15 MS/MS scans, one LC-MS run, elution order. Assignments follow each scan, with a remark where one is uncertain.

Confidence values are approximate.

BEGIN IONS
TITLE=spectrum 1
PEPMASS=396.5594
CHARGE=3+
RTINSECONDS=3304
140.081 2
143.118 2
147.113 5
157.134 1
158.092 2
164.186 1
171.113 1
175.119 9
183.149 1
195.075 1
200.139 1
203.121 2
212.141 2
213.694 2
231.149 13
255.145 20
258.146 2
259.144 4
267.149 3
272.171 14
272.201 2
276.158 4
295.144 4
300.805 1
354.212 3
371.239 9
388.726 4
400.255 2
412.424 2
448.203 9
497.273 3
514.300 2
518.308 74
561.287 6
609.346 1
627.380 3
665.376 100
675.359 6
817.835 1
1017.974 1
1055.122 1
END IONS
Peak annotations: 147.113 is y1; 276.158 is y2; 448.203 is y4; 561.287 is y5; 200.139 is b2; 400.255 is b4; 514.300 is b5; 627.380 is b6; 258.146 is y2-H2O; 497.273 is b5-NH3
Potential peptides:
- KATVNLLGDEK - 90%
Modifications: none
Elemental formula: C51H90N14O18
Calculated mass: 1186.6558 Da
Precursor error: +0.5 ppm
Explained intensity: 12%

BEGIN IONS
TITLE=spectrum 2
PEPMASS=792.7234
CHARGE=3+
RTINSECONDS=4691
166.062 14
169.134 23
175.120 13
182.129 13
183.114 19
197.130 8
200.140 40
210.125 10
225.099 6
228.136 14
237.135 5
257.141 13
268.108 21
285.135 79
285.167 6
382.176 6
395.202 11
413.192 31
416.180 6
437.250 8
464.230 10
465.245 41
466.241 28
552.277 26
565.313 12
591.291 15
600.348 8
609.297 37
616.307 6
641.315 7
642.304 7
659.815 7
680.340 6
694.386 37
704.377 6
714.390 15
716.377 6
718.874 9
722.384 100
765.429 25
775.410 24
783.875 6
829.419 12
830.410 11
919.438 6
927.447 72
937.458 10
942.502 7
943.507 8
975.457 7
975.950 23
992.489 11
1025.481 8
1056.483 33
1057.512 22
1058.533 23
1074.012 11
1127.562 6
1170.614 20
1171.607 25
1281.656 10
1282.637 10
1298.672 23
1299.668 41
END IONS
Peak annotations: 175.120 is y1; 830.410 is y7; 927.447 is y8; 464.230 is y8++; 1127.562 is y10; 937.458 is b8; 919.438 is b8-H2O; 552.277 is b10-H2O++; 616.307 is b11-H2O++; 659.815 is b12-H2O++
Potential peptides:
- HEVHLSFSPSQSLPASQTHMR - 90%
Modifications: none
Elemental formula: C102H158N32O32S
Calculated mass: 2375.1441 Da
Precursor error: +1.8 ppm
Explained intensity: 14%
Organism: Rattus norvegicus

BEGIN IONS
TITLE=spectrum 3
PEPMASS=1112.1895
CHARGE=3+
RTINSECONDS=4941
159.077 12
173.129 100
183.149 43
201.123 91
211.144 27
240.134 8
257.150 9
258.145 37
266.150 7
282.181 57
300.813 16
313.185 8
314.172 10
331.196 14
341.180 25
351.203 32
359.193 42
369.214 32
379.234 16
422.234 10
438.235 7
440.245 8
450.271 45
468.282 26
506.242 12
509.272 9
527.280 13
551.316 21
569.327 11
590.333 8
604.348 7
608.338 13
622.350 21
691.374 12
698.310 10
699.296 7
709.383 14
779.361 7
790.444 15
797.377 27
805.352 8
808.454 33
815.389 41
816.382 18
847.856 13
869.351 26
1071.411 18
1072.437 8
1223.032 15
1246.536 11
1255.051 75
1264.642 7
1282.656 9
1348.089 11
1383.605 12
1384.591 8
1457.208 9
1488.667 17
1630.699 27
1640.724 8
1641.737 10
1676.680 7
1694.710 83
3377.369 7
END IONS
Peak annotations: 506.242 is y4; 869.351 is y7; 1071.411 is y9; 1694.710 is y15; 847.856 is y15++; 1255.051 is y24++; 1348.089 is y26++; 1383.605 is y27++; 1488.667 is y29++; 201.123 is b2; 258.145 is b3; 359.193 is b4; 569.327 is b6; 1282.656 is b14; 805.352 is y7-CH4SO; 1630.699 is y15-CH4SO; 1676.680 is y15-H2O; 1246.536 is y24-NH3++; 240.134 is b3-H2O; 341.180 is b4-H2O; 438.235 is b5-H2O; 551.316 is b6-H2O; 622.350 is b7-H2O; 709.383 is b8-H2O; 808.454 is b9-H2O; 1264.642 is b14-H2O; 173.129 is a2; 331.196 is a4; 159.077 is internal GT; 183.149 is internal PI-CO; 211.144 is internal PI; 282.181 is internal PIA; 351.203 is internal VPGP; 369.214 is internal GTPI; 468.282 is internal PIASV; 509.272 is internal PGPEK
Potential peptides:
- TVGTPIASVPGSTNTGTVPGPEKDSDSM[+15.9949]ETEEK - 90%
Modifications: oxidation on M28
Elemental formula: C137H224N36O58S
Calculated mass: 3333.5406 Da
Precursor error: +1.8 ppm
Explained intensity: 73%
Organism: Rattus norvegicus

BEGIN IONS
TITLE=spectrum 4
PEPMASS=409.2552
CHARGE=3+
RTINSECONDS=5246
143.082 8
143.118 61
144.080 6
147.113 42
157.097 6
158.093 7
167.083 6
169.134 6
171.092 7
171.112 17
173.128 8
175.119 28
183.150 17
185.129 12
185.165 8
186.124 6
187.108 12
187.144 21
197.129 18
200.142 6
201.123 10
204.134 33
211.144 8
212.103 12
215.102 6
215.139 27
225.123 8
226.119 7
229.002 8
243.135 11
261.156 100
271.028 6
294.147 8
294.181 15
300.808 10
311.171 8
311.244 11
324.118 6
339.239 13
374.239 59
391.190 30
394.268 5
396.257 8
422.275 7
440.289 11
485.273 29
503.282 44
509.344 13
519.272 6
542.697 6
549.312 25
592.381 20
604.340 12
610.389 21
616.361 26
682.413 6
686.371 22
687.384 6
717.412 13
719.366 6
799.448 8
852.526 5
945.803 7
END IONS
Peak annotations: 147.113 is y1; 204.134 is y2; 261.156 is y3; 374.239 is y4; 503.282 is y5; 616.361 is y6; 717.412 is y7; 171.112 is b2; 396.257 is b4; 509.344 is b5; 610.389 is b6; 852.526 is b8; 186.124 is y2-H2O; 187.108 is y2-NH3; 485.273 is y5-H2O; 592.381 is b6-H2O; 143.118 is a2; 183.150 is internal PI-CO; 187.144 is internal IT-CO; 197.129 is internal IT-H2O; 211.144 is internal PI; 215.139 is internal IT; 225.123 is internal LE-H2O; 243.135 is internal LE; 339.239 is internal IKP; 440.289 is internal KPIT
Potential peptides:
- GIKPITLELGGK - 99%
Modifications: none
Elemental formula: C56H100N14O16
Calculated mass: 1224.7442 Da
Precursor error: -0.3 ppm
Explained intensity: 64%
Organism: Rattus norvegicus

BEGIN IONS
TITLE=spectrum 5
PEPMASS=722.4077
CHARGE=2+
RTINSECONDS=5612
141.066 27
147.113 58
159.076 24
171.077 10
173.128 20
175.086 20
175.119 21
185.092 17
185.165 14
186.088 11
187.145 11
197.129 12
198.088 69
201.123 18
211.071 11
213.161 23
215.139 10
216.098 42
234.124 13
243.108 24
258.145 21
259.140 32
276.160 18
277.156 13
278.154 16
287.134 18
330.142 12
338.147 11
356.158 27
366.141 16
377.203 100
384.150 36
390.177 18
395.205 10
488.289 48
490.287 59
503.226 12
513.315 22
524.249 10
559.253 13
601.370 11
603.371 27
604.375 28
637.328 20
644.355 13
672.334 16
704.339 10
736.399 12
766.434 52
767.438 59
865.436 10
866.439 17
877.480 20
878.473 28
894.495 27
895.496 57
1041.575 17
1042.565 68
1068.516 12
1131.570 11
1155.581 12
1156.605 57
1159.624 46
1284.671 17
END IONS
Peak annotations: 147.113 is y1; 278.154 is y2; 488.289 is y4; 601.370 is y5; 1159.624 is y10; 644.355 is y11++
Potential peptides:
- GVKPSC[+57.0215]TIIPLMK - 90%
Modifications: carbamidomethylation on C6
Elemental formula: C64H114N16O17S2
Calculated mass: 1442.7989 Da
Precursor error: +1.3 ppm
Explained intensity: 12%
Organism: Rattus norvegicus

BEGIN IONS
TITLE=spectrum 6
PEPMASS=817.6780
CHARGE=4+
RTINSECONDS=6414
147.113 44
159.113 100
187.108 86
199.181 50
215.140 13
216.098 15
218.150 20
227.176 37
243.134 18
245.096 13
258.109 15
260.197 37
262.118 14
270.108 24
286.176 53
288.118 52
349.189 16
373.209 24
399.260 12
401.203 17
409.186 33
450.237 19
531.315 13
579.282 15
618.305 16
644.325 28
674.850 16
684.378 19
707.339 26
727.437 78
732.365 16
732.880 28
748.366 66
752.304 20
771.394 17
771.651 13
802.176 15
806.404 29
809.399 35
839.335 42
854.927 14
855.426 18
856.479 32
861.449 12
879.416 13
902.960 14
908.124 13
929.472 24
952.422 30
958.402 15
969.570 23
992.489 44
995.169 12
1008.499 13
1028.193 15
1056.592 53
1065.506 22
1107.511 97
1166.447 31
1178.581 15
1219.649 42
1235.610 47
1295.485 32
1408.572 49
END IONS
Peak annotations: 147.113 is y1; 260.197 is y2; 531.315 is y5; 727.437 is y7; 856.479 is y8; 969.570 is y9; 1056.592 is y10; 1219.649 is y11; 908.124 is y25+++; 187.108 is b2; 286.176 is b3; 399.260 is b4; 732.880 is b14++; 854.927 is b16++; 159.113 is a2; 270.108 is internal PDG; 855.426 is b16++ M+1
Potential peptides:
- SVVLM[+15.9949]SHLGRPDGVPM[+15.9949]PDKYSLEPVAAELK - 90%
Modifications: oxidation on M5 and oxidation on M16
Elemental formula: C144H235N37O45S2
Calculated mass: 3266.6679 Da
Precursor error: +4.6 ppm
Explained intensity: 36%
Organism: Rattus norvegicus
Probably mixed in: ATDLKDWVQETMAK/2 at m/z 818.41, with 218.150 is y2; 288.118 is b3; 349.189 is y3; 401.203 is b4; 450.237 is y4; 579.282 is y5; 644.325 is b6; 707.339 is y6; 806.404 is y7; 929.472 is b8; 992.489 is y8; 1107.511 is y9; 1235.610 is y10

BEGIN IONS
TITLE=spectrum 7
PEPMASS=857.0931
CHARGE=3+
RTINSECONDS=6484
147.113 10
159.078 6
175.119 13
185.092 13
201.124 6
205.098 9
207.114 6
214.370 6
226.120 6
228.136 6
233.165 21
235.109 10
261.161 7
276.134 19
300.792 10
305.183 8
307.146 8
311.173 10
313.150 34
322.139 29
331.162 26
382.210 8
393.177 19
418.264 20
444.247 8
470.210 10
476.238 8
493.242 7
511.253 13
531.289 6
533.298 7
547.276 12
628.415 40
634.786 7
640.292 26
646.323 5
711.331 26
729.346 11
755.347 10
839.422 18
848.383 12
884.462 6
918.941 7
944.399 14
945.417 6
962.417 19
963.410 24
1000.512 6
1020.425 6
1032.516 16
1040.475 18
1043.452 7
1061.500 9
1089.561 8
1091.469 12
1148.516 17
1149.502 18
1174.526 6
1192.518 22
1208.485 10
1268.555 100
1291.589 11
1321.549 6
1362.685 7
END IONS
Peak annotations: 147.113 is y1; 305.183 is y3; 418.264 is y4; 533.298 is y5; 1362.685 is y12; 918.941 is y17++; 1032.516 is y20++; 159.078 is b2; 322.139 is b3; 393.177 is b4; 201.124 is y4-NH3++; 1000.512 is y20-CH4SO++
Potential peptides:
- SAYALGGLGSGIC[+57.0215]PNKETLM[+15.9949]DLGTK - 90%
Modifications: carbamidomethylation on C13 and oxidation on M20
Elemental formula: C109H181N29O38S2
Calculated mass: 2568.2564 Da
Precursor error: +0.4 ppm
Explained intensity: 16%
Organism: Rattus norvegicus

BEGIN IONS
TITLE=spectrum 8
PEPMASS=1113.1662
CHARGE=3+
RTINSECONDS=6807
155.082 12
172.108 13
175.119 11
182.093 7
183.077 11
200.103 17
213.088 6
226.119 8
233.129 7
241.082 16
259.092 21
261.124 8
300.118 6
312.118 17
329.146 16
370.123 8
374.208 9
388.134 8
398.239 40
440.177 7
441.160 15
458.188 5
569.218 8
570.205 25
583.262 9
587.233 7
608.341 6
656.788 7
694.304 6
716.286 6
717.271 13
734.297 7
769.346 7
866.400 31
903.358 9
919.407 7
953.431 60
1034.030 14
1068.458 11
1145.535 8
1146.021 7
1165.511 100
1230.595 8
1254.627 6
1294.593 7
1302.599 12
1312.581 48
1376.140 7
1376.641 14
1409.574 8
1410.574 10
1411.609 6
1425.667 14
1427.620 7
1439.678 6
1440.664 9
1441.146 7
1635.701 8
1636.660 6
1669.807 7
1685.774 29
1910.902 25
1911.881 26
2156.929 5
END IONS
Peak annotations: 175.119 is y1; 769.346 is y7; 866.400 is y8; 953.431 is y9; 1068.458 is y10; 1165.511 is y11; 583.262 is y11++; 1312.581 is y12; 656.788 is y12++; 1425.667 is y13; 1685.774 is y15; 1910.902 is y17; 1145.535 is y20++; 1302.599 is y22++; 1376.140 is y23++; 1440.664 is y24++; 200.103 is b2; 329.146 is b3; 458.188 is b4; 587.233 is b5; 734.297 is b6; 182.093 is b2-H2O; 183.077 is b2-NH3; 312.118 is b3-NH3; 440.177 is b4-H2O; 441.160 is b4-NH3; 569.218 is b5-H2O; 570.205 is b5-NH3; 716.286 is b6-H2O; 717.271 is b6-NH3; 903.358 is b7-NH3; 1409.574 is b11-H2O; 1410.574 is b11-NH3; 1635.701 is b13-NH3; 172.108 is a2; 155.082 is internal PG; 213.088 is internal PD; 226.119 is internal PQ; 233.129 is internal PY-CO; 241.082 is internal EE-H2O; 259.092 is internal EE; 261.124 is internal PY; 300.118 is internal PDS; 370.123 is internal EEE-H2O; 374.208 is internal PYI; 388.134 is internal EEE; 1376.641 is y23++ M+1
Potential peptides:
- QAEEEFWQNQHPQPYIFPDSPGGTSYER - 99%
Modifications: none
Elemental formula: C150H205N39O49
Calculated mass: 3336.4748 Da
Precursor error: +0.6 ppm
Explained intensity: 81%
Organism: Rattus norvegicus

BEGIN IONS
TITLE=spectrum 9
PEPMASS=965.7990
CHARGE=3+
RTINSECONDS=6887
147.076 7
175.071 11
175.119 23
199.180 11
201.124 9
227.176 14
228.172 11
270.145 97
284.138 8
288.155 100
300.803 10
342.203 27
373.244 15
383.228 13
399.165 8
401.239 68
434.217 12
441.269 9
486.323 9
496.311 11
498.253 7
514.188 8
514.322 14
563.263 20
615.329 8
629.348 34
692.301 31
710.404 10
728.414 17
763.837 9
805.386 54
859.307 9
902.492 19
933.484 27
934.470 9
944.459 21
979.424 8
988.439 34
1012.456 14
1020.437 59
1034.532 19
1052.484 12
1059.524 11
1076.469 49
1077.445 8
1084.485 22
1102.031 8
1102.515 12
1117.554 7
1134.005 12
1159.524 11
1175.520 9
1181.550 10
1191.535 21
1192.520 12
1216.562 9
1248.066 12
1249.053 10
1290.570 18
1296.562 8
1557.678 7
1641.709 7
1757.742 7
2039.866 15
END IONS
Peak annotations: 175.119 is y1; 434.217 is y3; 563.263 is y4; 692.301 is y5; 805.386 is y6; 933.484 is y7; 1034.532 is y8; 1181.550 is y9; 763.837 is y12++; 1641.709 is y13; 2039.866 is y16; 1020.437 is y16++; 1084.485 is y17++; 1134.005 is y18++; 1191.535 is y19++; 1248.066 is y20++; 175.071 is b2; 288.155 is b3; 401.239 is b4; 514.322 is b5; 629.348 is b6; 728.414 is b7; 988.439 is y16-CH4SO++; 1052.484 is y17-CH4SO++; 270.145 is b3-H2O; 383.228 is b4-H2O; 496.311 is b5-H2O; 710.404 is b7-H2O; 147.076 is a2; 373.244 is a4; 944.459 is prec-CH4SO+++; 199.180 is internal IL-CO; 201.124 is internal SI; 227.176 is internal IL; 228.172 is internal VK; 284.138 is internal PW; 342.203 is internal LLD; 399.165 is internal PWD; 441.269 is internal LLDV
Potential peptides:
- SSILLDVKPWDDETDM[+15.9949]TKLEEC[+57.0215]VR - 99%
Modifications: oxidation on M16 and carbamidomethylation on C22
Elemental formula: C123H199N31O45S2
Calculated mass: 2894.3678 Da
Precursor error: +2.6 ppm
Explained intensity: 76%
Organism: Rattus norvegicus

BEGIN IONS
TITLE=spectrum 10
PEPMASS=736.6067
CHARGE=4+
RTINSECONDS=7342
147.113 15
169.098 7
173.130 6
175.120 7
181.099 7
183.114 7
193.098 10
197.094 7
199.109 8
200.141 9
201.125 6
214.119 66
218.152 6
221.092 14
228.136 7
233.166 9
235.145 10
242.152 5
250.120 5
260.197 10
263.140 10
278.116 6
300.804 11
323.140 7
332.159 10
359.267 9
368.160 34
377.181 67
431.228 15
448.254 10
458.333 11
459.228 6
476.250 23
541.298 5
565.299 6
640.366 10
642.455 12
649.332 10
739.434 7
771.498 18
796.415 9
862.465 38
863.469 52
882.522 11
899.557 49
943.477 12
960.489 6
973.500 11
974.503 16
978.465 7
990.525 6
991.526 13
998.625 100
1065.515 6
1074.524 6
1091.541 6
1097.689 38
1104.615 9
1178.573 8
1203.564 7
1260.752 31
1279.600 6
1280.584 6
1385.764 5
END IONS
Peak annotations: 147.113 is y1; 218.152 is y2; 1178.573 is y10; 1279.600 is y11; 228.136 is b2; 960.489 is b8; 1091.541 is b9; 201.125 is y2-NH3; 649.332 is b6-NH3; 796.415 is b7-NH3; 943.477 is b8-NH3; 1074.524 is b9-NH3; 1203.564 is b10-NH3; 200.141 is a2
Potential peptides:
- QVQRPGFFMEPTVFTGVEDHM[+15.9949]YLAK - 90%
Modifications: oxidation on M21
Elemental formula: C134H199N33O38S2
Calculated mass: 2942.4095 Da
Precursor error: -4.0 ppm
Explained intensity: 12%
Organism: Rattus norvegicus
Probably mixed in: VNYVVQEAIVVIK/2 at m/z 737.44, with 214.119 is b2; 260.197 is y2; 359.267 is y3; 377.181 is b3; 458.333 is y4; 476.250 is b4; 642.455 is y6; 771.498 is y7; 899.557 is y8; 998.625 is y9; 1097.689 is y10; 1260.752 is y11

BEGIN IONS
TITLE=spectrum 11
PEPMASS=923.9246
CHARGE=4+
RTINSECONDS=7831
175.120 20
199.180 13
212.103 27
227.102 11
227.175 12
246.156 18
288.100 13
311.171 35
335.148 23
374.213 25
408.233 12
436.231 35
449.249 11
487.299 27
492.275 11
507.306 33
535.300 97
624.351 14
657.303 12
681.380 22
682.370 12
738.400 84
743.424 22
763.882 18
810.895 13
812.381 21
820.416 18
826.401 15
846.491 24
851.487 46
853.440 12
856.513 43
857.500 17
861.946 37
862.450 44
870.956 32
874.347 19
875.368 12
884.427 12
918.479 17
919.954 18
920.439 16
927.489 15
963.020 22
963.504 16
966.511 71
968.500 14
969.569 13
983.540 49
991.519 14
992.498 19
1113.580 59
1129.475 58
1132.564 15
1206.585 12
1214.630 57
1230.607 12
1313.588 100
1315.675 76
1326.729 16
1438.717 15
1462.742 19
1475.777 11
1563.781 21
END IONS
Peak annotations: 175.120 is y1; 335.148 is y2; 874.347 is y6; 1129.475 is y9; 743.424 is b7; 856.513 is b8; 969.569 is b9; 810.895 is b15-NH3++
Potential peptides:
- RPYGVGLLIAGYDDM[+15.9949]GPHVFQTC[+57.0215]PSANYFDC[+57.0215]R - 60%
- something else - 40%
Probably mixed in: LGQHVPTLHPTSEELTIAGM[+15.9949]TFTTFDLGGHLQAR/4 at m/z 923.72, with 246.156 is y2; 374.213 is y3; 436.231 is b4; 487.299 is y4; 535.300 is b5; 681.380 is y6; 738.400 is y7; 851.487 is y8; 966.511 is y9; 983.540 is b9; 1113.580 is y10; 1214.630 is y11; 1315.675 is y12; 1462.742 is y13

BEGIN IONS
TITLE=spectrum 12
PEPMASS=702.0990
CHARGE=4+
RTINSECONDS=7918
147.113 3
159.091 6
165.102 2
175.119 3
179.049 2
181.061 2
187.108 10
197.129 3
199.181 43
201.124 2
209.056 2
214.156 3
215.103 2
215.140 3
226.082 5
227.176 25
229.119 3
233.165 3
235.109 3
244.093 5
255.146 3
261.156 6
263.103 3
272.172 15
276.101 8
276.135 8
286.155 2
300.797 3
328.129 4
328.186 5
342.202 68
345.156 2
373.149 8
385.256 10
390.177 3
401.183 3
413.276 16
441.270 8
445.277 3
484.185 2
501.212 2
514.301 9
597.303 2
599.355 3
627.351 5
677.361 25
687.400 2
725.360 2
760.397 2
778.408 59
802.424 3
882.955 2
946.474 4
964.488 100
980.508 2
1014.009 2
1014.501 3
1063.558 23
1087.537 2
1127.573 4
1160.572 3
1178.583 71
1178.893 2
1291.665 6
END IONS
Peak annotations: 147.113 is y1; 261.156 is y2; 445.277 is y4; 687.400 is y6; 802.424 is y7; 882.955 is y15++; 1014.009 is y17++; 1087.537 is y18++; 725.360 is y18+++; 244.093 is b2; 226.082 is b2-H2O; 373.149 is b3-H2O; 501.212 is b4-H2O
Potential peptides:
- ENFQIFDFSLTKEEM[+15.9949]KDIEALNK - 90%
Modifications: oxidation on M15
Elemental formula: C125H193N29O42S
Calculated mass: 2804.3579 Da
Precursor error: +3.2 ppm
Explained intensity: 7%
Organism: Rattus norvegicus

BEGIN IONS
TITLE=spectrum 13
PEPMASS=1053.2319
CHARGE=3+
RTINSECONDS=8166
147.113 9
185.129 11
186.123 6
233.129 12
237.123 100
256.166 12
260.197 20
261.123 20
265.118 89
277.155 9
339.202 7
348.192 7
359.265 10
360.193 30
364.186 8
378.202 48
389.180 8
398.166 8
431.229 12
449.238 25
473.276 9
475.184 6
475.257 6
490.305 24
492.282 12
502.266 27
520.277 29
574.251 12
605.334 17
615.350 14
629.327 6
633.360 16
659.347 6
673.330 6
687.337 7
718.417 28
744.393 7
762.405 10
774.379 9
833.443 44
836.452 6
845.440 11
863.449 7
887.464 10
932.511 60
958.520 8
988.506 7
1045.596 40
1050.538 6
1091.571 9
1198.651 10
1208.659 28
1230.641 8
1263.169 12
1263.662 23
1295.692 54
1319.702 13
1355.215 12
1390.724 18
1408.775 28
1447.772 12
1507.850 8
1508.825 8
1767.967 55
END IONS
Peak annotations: 147.113 is y1; 260.197 is y2; 359.265 is y3; 490.305 is y4; 605.334 is y5; 718.417 is y6; 833.443 is y7; 932.511 is y8; 1045.596 is y9; 1208.659 is y10; 1295.692 is y11; 1408.775 is y12; 1507.850 is y13; 1767.967 is y15; 1198.651 is y21++; 1263.169 is y22++; 1319.702 is y23++; 1355.215 is y24++; 265.118 is b2; 378.202 is b3; 449.238 is b4; 520.277 is b5; 633.360 is b6; 762.405 is b7; 863.449 is b8; 1091.571 is b10; 1390.724 is b13; 744.393 is b14++; 473.276 is y4-NH3; 360.193 is b3-H2O; 431.229 is b4-H2O; 502.266 is b5-H2O; 615.350 is b6-H2O; 845.440 is b8-H2O; 958.520 is b9-H2O; 237.123 is a2; 492.282 is a5; 185.129 is internal LA; 186.123 is internal GK; 233.129 is internal PY-CO; 256.166 is internal LAA; 261.123 is internal PY; 277.155 is internal YL; 348.192 is internal YLA; 364.186 is internal ISY; 475.184 is internal DLDM; 1263.662 is y22++ M+1
Potential peptides:
- TYLAALETLDNGKPYVISYLVDLDMVLK - 99%
Modifications: none
Elemental formula: C146H233N31O44S
Calculated mass: 3156.6668 Da
Precursor error: +2.2 ppm
Explained intensity: 89%
Organism: Rattus norvegicus

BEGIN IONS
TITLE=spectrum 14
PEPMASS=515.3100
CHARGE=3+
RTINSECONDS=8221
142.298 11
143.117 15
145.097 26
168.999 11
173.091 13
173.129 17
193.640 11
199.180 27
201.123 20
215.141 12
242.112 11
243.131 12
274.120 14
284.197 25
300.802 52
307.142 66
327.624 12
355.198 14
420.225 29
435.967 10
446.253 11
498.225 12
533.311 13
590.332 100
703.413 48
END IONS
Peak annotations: 307.142 is y2; 420.225 is y3; 533.311 is y4; 590.332 is y5; 703.413 is y6; 173.091 is b2; 242.112 is b3-H2O; 355.198 is b4-H2O; 145.097 is a2; 173.129 is internal SL-CO; 201.123 is internal SL; 243.131 is internal LE; 274.120 is internal LC[+57.0215]; 284.197 is internal ILG
Potential peptides:
- ATSLLLEILGLLC[+57.0215]K - 90%
Modifications: carbamidomethylation on C13
Elemental formula: C70H126N16O20S
Calculated mass: 1542.9055 Da
Precursor error: +1.7 ppm
Explained intensity: 69%

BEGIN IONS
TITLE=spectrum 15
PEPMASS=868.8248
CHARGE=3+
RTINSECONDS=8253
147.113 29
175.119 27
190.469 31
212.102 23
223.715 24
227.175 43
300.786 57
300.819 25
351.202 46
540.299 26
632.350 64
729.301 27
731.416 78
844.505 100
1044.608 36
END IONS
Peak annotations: 175.119 is y1; 632.350 is y6; 731.416 is y7; 844.505 is y8; 1044.608 is y10; 227.175 is b2; 212.102 is internal NP
Potential peptides:
- LLVDAEYTFINPALSLLVAALAMR - 90%
Modifications: none
Elemental formula: C121H198N28O33S
Calculated mass: 2603.4397 Da
Precursor error: +4.9 ppm
Explained intensity: 58%
Organism: Rattus norvegicus

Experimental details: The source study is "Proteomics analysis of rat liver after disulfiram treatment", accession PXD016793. The sample derives from Rattus norvegicus. The study asks how long-term dietary disulfiram changes the liver proteome in relation to its anti-obesity effects. Male Sprague-Dawley rats were fed standard diet alone or supplemented with a low or high dose of disulfiram for 12 weeks (8 per group). Livers were analysed by label-free proteomics. Recorded for this sample: strain: Sprague-Dawley; material: liver; treatment: none (standard diet alone); dose: 0 mg/kg body weight; medium: standard diet; time: 12 weeks. Protease: trypsin. Spectra were acquired by HCD fragmentation; the instrument was Q Exactive.